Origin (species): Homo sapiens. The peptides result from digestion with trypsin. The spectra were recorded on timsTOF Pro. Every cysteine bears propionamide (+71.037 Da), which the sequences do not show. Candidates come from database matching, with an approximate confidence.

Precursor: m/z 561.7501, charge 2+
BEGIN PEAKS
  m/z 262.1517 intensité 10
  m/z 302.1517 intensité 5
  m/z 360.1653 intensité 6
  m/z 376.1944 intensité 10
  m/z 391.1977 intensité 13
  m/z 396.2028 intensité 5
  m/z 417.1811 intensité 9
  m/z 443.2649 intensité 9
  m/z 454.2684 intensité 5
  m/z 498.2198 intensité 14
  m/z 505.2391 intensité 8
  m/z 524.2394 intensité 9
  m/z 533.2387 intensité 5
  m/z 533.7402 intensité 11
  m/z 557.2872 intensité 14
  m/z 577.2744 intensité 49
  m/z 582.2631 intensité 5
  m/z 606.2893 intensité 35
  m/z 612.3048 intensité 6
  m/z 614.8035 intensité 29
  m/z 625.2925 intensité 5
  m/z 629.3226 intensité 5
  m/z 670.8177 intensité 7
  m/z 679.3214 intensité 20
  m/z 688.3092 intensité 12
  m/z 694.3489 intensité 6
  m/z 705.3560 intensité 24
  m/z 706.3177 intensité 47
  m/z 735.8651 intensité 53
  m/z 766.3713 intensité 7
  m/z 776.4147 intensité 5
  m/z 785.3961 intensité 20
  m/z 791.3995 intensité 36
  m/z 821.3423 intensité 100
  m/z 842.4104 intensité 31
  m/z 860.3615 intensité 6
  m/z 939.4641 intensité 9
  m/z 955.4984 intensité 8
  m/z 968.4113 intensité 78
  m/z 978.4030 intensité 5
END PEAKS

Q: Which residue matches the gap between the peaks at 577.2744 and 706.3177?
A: A difference of 129.0433 is observed; it matches glutamate (E), residue mass 129.0426.

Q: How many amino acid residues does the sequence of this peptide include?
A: A total of 9 residues.

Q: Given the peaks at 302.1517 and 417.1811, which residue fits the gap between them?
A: Taking the difference yields 115.0294, in agreement with aspartate (D), residue mass 115.0269.

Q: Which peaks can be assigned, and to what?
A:
- 262.1517: y2
- 391.1977: y3
- 577.2744: y4
- 706.3177: y5
- 821.3423: y6
- 968.4113: y7
- 533.2387: y8²⁺
- 302.1517: b3
- 417.1811: b4
- 688.3092: y5-H2O
- 524.2394: y8-H2O²⁺

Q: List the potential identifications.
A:
1. GPFDEWESR, 99%